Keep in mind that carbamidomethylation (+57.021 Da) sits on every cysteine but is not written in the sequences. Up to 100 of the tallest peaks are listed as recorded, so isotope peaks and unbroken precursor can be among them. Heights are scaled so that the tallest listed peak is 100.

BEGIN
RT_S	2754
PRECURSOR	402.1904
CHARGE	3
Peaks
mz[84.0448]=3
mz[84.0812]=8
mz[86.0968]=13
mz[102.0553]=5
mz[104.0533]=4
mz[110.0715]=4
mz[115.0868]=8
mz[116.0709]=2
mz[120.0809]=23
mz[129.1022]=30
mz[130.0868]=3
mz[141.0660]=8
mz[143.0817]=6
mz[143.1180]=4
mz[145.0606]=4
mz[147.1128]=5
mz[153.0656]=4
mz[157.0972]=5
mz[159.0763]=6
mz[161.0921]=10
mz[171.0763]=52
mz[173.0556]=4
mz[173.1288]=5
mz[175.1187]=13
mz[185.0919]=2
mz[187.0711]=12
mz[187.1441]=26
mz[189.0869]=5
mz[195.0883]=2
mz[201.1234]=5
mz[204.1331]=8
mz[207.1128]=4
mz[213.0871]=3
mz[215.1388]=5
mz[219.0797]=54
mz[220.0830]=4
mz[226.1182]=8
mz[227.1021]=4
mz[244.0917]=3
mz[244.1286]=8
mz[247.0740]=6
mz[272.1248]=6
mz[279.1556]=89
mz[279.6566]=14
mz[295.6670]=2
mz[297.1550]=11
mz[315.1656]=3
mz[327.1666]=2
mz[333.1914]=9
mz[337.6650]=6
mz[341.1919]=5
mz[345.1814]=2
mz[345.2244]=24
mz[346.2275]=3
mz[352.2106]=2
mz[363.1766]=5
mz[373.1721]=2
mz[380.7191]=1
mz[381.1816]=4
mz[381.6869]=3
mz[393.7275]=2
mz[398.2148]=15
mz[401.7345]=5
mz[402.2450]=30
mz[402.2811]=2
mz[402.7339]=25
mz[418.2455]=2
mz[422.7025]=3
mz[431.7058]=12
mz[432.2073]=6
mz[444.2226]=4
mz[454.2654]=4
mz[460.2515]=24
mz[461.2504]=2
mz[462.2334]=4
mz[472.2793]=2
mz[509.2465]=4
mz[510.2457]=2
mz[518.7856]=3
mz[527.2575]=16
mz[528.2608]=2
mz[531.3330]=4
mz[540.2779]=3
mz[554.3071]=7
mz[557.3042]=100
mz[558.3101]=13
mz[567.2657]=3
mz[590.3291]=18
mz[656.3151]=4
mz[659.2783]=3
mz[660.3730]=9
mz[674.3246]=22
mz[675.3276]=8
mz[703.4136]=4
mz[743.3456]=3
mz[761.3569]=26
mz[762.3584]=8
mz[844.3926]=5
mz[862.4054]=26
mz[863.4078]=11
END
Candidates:
- AN(deam)GVTSFEGHGK | secure
Modified residues: deamidation on N2; Elemental formula: C51H77N15O19; Precursor error: -2.2 ppm; Share of listed intensity explained: 30%; Bonds covered: 11 of 11; Protein match: Dihydrolipoyl dehydrogenase (lpdG, Q9I3D1); Residues: 112-123
Assigned peaks:
- imm E-H2O, 84.0448
- imm K-NH3, 84.0812
- imm E, 102.0553
- imm H, 110.0715
- imm F, 120.0809
- y1-H2O, 129.1022
- y1-NH3, 130.0868
- y1, 147.1128
- a2, 159.0763
- b2, 187.0711
- y2, 204.1331
- b3, 244.0917
- internal N(deam)GV, 272.1248
- y6^2, 337.6650
- y3, 341.1919
- internal N(deam)GVT, 373.1721
- y7^2, 381.1816
- y7^2 iso1, 381.6869
- y4, 398.2148
- y8-H2O^2, 422.7025
- y8^2, 431.7058
- y8^2 iso1, 432.2073
- y5-H2O, 509.2465
- y5-H2O iso1, 510.2457
- y5, 527.2575
- y5 iso1, 528.2608
- y11^2, 567.2657
- y6-H2O, 656.3151
- y6, 674.3246
- y6 iso1, 675.3276
- y7-H2O, 743.3456
- y7, 761.3569
- y7 iso1, 762.3584
- y8-H2O, 844.3926
- y8, 862.4054
- y8 iso1, 863.4078

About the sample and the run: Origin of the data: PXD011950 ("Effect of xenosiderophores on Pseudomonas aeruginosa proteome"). Derived from Pseudomonas aeruginosa PAO1. Recorded for this sample: strain: PAO1; material: cell lysate; medium: iron-starvation medium. Protease for the digest: trypsin. Acquisition instrument: Q Exactive.